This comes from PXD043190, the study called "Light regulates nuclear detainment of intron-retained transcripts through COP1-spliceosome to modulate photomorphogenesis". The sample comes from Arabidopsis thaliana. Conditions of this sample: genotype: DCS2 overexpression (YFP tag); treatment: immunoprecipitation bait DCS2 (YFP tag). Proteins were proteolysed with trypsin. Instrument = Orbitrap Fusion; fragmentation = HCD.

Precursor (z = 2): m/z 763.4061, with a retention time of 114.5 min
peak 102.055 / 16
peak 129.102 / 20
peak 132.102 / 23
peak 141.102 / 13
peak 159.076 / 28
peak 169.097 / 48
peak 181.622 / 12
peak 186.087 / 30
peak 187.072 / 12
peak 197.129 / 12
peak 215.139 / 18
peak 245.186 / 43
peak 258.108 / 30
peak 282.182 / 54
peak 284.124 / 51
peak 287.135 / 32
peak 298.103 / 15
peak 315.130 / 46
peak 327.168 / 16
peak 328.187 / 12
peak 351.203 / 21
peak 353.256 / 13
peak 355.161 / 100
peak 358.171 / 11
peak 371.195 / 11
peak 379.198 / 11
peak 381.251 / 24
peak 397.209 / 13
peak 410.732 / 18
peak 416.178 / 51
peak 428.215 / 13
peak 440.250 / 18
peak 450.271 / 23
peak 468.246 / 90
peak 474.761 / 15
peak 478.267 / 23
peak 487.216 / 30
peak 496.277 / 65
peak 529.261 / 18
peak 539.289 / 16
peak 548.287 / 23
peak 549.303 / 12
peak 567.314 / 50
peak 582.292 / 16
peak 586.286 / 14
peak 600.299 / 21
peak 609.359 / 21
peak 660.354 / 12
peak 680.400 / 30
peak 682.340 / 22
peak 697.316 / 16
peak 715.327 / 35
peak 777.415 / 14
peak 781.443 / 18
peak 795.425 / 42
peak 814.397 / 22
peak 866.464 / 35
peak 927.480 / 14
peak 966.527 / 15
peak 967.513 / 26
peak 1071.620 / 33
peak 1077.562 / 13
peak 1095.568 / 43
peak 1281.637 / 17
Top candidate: DAPALVDLATGQEIL 98%
Modified residues: none | Error: -3.9 ppm | Share of listed intensity explained: 58% | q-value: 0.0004 | Order not fixed by the main ion series: D1-A2, G11-E13
Ion assignments: 132.102 (y1), 245.186 (y2), 660.354 (y6), 187.072 (b2), 284.124 (b3), 355.161 (b4), 468.246 (b5), 567.314 (b6), 682.340 (b7), 795.425 (b8), 866.464 (b9), 967.513 (b10), 1281.637 (b13), 549.303 (b6-H2O), 777.415 (b8-H2O), 159.076 (a2), 327.168 (a4), 440.250 (a5), 282.182 (int PAL), 287.135 (int TGQ), 315.130 (int GQE), 328.187 (int LVD), 358.171 (int ATGQ), 371.195 (int QEI), 381.251 (int PALV), 416.178 (int TGQE), 428.215 (int GQEI), 496.277 (int PALVD), 609.359 (int PALVDL), 102.055 (imm(E))